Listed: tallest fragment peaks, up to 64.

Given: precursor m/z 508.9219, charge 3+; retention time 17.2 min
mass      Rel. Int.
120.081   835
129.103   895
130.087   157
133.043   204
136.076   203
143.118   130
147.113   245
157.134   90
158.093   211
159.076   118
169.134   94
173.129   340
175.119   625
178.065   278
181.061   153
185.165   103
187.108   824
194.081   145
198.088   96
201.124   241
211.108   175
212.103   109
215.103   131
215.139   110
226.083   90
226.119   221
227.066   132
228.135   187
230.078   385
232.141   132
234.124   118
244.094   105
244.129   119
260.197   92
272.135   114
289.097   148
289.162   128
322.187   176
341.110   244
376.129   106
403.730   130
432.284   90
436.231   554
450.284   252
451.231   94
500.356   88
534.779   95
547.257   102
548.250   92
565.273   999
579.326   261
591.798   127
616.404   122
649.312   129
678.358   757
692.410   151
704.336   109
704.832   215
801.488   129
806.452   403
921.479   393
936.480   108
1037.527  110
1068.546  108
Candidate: VQDNFDKIEFNR
ID confidence: confident, 99%
Alternative assignments: n/a
Modified residues: none
Calculated monoisotopic mass: 1523.7369 Da
Bonds covered: 10 of 11
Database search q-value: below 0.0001
Protein match: Switch-associated protein 70 (SWAP70, Q9UH65)
Observed mass: 1523.744 Da
Fragment matches: imm(F) at 120.08, y1-NH3+ at 158.09, y1+ at 175.12, b2-NH3+ at 211.11, b2+ at 228.14, internal DN at 230.08, internal QD at 244.09, internal DK at 244.13, y2-NH3+ at 272.14, y2+ at 289.16, y6++ at 403.73, y3+ at 436.23, y8++ at 534.78, y4-H2O+ at 547.26, y4-NH3+ at 548.25, y4+ at 565.27, y9++ at 591.80, y10++ at 649.31, y5+ at 678.36, y11-H2O++ at 704.34, y11-NH3++ at 704.83, y6+ at 806.45, y7+ at 921.48, y8+ at 1068.55

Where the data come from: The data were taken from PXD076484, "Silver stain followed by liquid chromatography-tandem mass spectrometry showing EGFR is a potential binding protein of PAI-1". Sample source (organism): Homo sapiens. Sample conditions: strain: Panc-1; material: pancreatic ductal adenocarcinoma cells; treatment: pull-down with bait Flag-PAI-1; extract: anti-Flag immunoprecipitate. The peptides come from proteins digested with trypsin. Spectra from Q Exactive Plus, fragmentation method HCD.